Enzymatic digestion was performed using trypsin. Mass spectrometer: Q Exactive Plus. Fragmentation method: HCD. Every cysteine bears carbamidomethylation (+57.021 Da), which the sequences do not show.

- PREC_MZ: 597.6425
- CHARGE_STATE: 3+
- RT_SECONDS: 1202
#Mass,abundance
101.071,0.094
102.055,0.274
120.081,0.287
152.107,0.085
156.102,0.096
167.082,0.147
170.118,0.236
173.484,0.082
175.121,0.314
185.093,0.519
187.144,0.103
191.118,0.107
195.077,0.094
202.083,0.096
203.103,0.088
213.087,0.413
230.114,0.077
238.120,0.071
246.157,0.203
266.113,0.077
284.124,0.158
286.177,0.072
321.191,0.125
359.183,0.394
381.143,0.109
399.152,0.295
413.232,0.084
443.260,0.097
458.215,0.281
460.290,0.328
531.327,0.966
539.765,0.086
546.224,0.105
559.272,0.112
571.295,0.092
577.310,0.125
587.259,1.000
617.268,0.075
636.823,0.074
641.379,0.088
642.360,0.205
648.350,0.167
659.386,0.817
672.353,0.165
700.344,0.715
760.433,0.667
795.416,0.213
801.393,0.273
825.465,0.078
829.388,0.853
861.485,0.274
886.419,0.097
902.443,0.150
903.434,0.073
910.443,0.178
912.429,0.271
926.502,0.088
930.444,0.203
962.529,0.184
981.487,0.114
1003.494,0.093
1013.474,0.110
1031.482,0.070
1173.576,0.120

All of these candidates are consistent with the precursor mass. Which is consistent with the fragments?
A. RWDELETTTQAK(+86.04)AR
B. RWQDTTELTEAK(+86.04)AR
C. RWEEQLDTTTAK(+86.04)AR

Answer: A
Count of matched b and y ions: 14 for A, 4 for B and 4 for C.

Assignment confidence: probable
Annotation:
175.121	y1+
246.157	y2+
460.290	y3+
531.327	y4+
659.386	y5+
760.433	y6+
861.485	y7+
962.529	y8+
458.215	b3+
587.259	b4+
700.344	b5+
829.388	b6+
930.444	b7+
1031.482	b8+
443.260	y3-NH3+
642.360	y5-NH3+
912.429	b7-H2O+
1013.474	b8-H2O+
672.353	a5+
801.393	a6+
902.443	a7+
1003.494	a8+
185.093	TT-H2O internal
203.103	TT internal
230.114	TQ internal
286.177	AK(+86.04) internal
101.071	Q immonium
102.055	E immonium